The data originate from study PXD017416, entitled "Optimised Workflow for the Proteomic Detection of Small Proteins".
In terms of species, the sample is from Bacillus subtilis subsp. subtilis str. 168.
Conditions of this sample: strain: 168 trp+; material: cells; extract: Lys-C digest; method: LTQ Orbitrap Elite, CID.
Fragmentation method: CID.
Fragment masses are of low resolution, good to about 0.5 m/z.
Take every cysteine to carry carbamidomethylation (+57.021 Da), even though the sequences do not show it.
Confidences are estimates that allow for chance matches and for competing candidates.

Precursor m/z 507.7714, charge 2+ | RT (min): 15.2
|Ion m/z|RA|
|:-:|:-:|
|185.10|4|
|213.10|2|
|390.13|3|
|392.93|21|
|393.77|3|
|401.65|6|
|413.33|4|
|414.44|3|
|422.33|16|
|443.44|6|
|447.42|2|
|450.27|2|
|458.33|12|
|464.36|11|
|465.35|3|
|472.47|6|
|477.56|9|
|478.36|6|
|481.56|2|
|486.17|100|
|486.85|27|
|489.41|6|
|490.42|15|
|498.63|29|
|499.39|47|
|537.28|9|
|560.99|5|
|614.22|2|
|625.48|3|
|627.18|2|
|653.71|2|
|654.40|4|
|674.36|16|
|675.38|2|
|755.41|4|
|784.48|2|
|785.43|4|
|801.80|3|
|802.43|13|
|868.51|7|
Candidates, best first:
1. VLQHFNEK (99%)
PTMs: none
Theoretical neutral mass: 1013.5294 Da
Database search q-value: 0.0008
Order not shown by the fragments: N6-E7
Peak identities: 498.63 is p-H2O^2 | 392.93 is y6-H2O^2 | 674.36 is y5 | 802.43 is y6 | 458.33 is y7^2 | 537.28 is y4 | 868.51 is b7 | 478.36 is b4 | 785.43 is y6-NH3 | 390.13 is y3 | 625.48 is b5 | 784.48 is y6-H2O | 213.10 is b2 | 675.38 is y5 M+1